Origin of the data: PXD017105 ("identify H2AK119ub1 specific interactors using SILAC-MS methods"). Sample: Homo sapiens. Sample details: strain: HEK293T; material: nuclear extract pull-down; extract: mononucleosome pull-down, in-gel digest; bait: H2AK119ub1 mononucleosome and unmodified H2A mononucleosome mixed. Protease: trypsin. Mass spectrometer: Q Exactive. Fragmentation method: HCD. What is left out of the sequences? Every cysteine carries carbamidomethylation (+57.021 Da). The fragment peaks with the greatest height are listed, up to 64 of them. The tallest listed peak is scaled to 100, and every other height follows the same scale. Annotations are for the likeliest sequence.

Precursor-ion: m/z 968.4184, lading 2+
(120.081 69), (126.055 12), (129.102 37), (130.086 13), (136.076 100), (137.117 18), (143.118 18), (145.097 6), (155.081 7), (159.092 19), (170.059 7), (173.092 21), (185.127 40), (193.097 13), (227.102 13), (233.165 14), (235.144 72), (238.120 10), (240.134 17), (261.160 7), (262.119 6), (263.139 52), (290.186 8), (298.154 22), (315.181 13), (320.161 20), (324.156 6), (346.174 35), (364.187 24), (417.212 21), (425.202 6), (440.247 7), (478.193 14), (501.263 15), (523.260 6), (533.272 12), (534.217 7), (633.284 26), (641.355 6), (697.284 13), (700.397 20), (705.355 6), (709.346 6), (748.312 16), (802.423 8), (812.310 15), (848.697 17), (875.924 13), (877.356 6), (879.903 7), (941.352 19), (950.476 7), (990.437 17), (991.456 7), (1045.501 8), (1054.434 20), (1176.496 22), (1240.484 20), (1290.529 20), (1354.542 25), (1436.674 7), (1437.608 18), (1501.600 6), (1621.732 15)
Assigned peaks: 120.08 immonium F | 136.08 immonium Y | 145.10 internal-TA-CO | 155.08 internal-TA-H2O | 173.09 internal-TA | 185.13 y1 | 235.14 a2 | 262.12 internal-FN | 263.14 b2 | 320.16 internal-TAF | 346.17 b3-H2O | 364.19 b3 | 417.21 b4-H2O | 534.22 y4 | 633.28 y5-CH4SO | 697.28 y5 | 748.31 y6-CH4SO | 812.31 y6 | 877.36 y7-CH4SO | 941.35 y7 | 990.44 y8-CH4SO | 1054.43 y8 | 1176.50 y10-CH4SO | 1240.48 y10 | 1354.54 y11 | 1437.61 y12-CH4SO | 1501.60 y12
ID: YVTAFNGELEDYM(+15.99)SDR(+10.01)
Confidence in the match: 99%
PTMs: oxidation on M13 and a heavy SILAC label on R16; Chemical formula: C77[13C]6H120N16[15N]4O31S; Backbone bonds with an ion: 11 of 15; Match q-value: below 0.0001; Measured neutral mass: 1934.822 Da; Order not fixed by the main ion series: Y1-V2, G7-E8, M13-D15